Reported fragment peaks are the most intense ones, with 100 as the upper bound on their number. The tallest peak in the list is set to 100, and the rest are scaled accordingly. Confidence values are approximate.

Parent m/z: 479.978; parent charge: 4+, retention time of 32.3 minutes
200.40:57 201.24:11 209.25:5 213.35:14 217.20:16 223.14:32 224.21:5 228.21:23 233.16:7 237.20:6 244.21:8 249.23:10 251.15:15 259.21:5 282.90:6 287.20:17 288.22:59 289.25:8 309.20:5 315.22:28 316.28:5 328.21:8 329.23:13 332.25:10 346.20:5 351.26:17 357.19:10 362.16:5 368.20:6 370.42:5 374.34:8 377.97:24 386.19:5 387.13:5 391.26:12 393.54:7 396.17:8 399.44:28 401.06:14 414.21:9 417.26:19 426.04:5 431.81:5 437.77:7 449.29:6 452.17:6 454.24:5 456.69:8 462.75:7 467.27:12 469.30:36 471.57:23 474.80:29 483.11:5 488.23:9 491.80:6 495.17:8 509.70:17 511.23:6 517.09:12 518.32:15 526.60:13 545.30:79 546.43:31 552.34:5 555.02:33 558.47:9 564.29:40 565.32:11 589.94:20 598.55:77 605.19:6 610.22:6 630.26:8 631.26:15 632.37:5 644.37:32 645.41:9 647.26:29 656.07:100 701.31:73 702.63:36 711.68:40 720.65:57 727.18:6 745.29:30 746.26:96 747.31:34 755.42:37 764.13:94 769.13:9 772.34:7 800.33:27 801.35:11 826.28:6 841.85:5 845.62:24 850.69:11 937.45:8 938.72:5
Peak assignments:
| m/z | ion |
|---|---|
| 288.22 | y2 +IR |
| 417.26 | y3 +E |
| 564.29 | y4 +F |
| 701.31 | y5 +H |
| 800.33 | y6 +V |
| 937.45 | y7 +H |
| 469.30 | y7^2 |
| 526.60 | y8^2 +N |
| 555.02 | y9^2 +G |
| 598.55 | y10^2 +S |
| 656.07 | y11^2 +D |
| 720.65 | y12^2 +E |
| 764.13 | y13^2 +S |
| 509.70 | y13^3 |
| 845.62 | y14^2 +Y |
| 228.21 | b2 +NL |
| 391.26 | b3 +Y |
| 351.26 | y5^2 or y8^3 |
| 565.32 | y4+i |
| 801.35 | y6+i |
Assignment: NLYSEDSGNHVHFEIR [very strong, 99%]
Mods: none
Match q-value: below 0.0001
Source protein: Stage II sporulation protein Q (spoIIQ, P71044)
Protein positions: 193-208

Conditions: Sample origin: Bacillus subtilis subsp. subtilis NCIB 3610 = ATCC 6051 = DSM 10. Conditions of this sample: strain: NCIB 3610; material: pellicle biofilm cells; time: 32 h. The enzyme used for digestion was trypsin. Fragmentation mode: HCD. Low-resolution MS/MS; allow 0.5 m/z on fragment masses.